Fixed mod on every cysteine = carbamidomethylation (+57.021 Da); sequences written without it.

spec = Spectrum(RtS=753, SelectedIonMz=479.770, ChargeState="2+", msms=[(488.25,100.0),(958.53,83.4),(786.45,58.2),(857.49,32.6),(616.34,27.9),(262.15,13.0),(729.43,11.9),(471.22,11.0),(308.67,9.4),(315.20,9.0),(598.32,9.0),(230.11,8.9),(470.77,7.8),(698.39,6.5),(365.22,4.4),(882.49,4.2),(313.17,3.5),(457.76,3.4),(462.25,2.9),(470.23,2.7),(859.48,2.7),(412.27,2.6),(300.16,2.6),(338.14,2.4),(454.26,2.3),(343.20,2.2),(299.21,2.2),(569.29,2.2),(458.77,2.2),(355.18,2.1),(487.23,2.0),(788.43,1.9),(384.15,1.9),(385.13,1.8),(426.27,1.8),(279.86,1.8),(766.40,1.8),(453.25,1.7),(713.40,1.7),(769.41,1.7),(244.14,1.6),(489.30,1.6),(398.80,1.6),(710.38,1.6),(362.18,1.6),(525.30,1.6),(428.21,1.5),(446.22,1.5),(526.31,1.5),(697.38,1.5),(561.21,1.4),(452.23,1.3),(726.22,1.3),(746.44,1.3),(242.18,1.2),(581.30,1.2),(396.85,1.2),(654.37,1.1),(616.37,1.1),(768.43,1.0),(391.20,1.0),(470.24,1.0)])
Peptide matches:
1. TAGLKPESR (prob. 99%)
Mods: none | Chemical formula: C40H71N13O14 | Monoisotopic mass: 957.5243 Da | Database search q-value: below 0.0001 | Protein: RNA 2',3'-cyclic phosphodiesterase (CCNA_03776, A0A0H3CE05) | Position in protein: 108-116 | Residues whose order the peaks leave open: S8-R9
Peak identities: 230.11 is b3, 244.14 is y2-18, 262.15 is y2, 299.21 is int(GLK), 300.16 is y5-17^2, 308.67 is y5^2, 315.20 is a4, 343.20 is b4, 365.22 is y6^2, 391.20 is y3, 454.26 is b5-17, 470.24 is y4-18, 470.77 is p-18^2, 471.22 is y4-17, 488.25 is y4, 616.34 is y5, 697.38 is b7, 729.43 is y6, 766.40 is b8-18, 768.43 is y7-18, 769.41 is y7-17, 786.45 is y7, 857.49 is y8, 958.53 is p

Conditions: Derived from Caulobacter vibrioides NA1000. Conditions of this sample: strain: NA1000; material: whole cells. The digest was prepared with trypsin. Measurements were performed with timsTOF Pro as the instrument.